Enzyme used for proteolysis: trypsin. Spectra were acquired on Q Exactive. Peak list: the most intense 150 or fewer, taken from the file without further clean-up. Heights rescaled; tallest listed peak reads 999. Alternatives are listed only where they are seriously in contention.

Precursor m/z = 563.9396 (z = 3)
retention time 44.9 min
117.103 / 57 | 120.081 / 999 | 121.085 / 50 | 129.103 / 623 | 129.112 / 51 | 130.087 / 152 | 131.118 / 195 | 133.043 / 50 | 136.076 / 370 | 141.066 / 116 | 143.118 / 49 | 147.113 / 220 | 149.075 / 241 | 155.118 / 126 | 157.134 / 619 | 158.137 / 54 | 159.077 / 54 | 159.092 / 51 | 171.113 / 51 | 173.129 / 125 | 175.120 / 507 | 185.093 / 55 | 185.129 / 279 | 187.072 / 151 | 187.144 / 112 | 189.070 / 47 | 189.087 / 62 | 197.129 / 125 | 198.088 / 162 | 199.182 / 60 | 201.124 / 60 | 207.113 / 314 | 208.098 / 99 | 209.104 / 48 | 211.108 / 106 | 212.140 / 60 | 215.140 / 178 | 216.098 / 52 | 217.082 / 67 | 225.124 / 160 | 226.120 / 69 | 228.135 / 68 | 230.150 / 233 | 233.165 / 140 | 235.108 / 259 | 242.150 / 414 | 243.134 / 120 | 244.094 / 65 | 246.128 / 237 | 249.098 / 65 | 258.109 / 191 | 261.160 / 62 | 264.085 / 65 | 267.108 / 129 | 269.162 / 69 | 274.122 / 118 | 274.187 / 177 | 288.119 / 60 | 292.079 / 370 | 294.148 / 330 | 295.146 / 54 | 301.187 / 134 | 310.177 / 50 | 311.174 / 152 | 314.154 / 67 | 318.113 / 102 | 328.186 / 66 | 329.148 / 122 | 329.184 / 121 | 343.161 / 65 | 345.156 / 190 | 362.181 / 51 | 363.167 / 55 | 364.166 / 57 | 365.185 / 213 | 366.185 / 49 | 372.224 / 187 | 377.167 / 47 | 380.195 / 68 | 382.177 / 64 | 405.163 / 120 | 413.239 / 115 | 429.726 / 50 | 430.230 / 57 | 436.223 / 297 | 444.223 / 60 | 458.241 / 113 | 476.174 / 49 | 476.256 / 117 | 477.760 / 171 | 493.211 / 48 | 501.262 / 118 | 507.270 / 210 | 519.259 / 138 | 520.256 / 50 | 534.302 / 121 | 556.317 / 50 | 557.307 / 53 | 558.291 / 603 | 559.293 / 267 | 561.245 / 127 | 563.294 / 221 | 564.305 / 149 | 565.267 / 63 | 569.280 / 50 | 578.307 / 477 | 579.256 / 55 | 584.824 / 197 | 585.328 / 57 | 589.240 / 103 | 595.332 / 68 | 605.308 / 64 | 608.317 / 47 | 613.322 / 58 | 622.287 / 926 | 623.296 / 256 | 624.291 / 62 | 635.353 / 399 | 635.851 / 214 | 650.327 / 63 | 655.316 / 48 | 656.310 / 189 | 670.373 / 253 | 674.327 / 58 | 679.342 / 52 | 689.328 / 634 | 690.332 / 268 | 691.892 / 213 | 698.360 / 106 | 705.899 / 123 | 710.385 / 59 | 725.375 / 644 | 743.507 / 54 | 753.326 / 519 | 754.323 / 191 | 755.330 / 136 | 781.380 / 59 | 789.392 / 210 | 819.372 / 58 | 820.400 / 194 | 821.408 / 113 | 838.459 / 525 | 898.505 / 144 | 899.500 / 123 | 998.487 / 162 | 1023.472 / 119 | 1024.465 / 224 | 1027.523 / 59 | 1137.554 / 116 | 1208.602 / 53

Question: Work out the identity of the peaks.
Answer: 147.11 [y1 +K], 294.15 [y2 +M(+15.99)], 365.19 [y3 +A], 436.22 [y4 +A], 622.29 [y6 +GE], 753.33 [y7 +M], 377.17 [y7++], 242.15 [b2 +LQ], 329.18 [b3 +S], 129.10 [y1-H2O], 130.09 [y1-NH3], 230.15 [y2-CH4SO], 372.22 [y4-CH4SO], 558.29 [y6-CH4SO], 689.33 [y7-CH4SO], 225.12 [b2-NH3], 311.17 [b3-H2O], 458.24 [b4-H2O], 605.31 [b5-H2O], 820.40 [b8-H2O], 301.19 [a3], 198.09 [internal-GGT-H2O], 216.10 [internal-GGT], 258.11 [internal-GEA], 318.11 [internal-MGE], 329.15 [internal-GEAA], 345.16 [internal-QSF-H2O], 363.17 [internal-QSF], 364.17 [internal-SFF-H2O], 382.18 [internal-SFF], 120.08 [immonium F], 121.09 [immonium F iso1], 366.19 [y3 iso1], 559.29 [y6-CH4SO iso1], 623.30 [y6 iso1], 690.33 [y7-CH4SO iso1], 754.32 [y7 iso1], 755.33 [y7 iso2], 821.41 [b8-H2O iso1]

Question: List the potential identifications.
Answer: LQSFFGGTVMGEAAM(+15.99)K (99%)